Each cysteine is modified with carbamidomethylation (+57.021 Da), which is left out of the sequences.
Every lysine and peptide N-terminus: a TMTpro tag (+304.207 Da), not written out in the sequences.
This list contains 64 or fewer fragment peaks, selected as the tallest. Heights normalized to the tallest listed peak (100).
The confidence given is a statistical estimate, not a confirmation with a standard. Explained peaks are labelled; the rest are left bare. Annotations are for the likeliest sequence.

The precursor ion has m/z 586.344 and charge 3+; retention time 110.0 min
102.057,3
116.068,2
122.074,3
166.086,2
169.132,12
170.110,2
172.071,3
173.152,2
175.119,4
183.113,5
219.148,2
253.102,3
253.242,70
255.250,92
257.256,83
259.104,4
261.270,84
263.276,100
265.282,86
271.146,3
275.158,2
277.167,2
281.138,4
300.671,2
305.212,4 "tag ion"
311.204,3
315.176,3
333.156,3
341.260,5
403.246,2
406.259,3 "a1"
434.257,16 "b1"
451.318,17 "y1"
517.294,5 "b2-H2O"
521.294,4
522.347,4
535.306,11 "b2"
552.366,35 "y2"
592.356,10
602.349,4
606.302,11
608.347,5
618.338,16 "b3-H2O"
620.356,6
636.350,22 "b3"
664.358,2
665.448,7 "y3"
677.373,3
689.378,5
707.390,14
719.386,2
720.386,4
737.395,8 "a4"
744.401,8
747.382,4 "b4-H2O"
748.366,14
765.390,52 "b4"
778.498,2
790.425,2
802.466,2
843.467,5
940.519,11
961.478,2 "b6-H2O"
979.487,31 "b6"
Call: ETTEVDLLTK
Confidence: firm, 99%
Elemental formula: C65[13C]14H135N13[15N]4O26; Calculated monoisotopic mass: 1756.0115 Da; Share of listed intensity explained: 25%; Backbone bonds with an ion: 8 of 9

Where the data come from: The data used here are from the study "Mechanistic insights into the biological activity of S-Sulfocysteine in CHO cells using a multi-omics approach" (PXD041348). The analysed material came from Cricetulus griseus. Conditions of this sample: run type: fraction series; strain: CHO-K1 GS; material: cells; extract: tryptic peptides, high pH reversed-phase fraction; fraction: fraction 2. The peptides come from proteins digested with trypsin. Instrument | timsTOF Pro.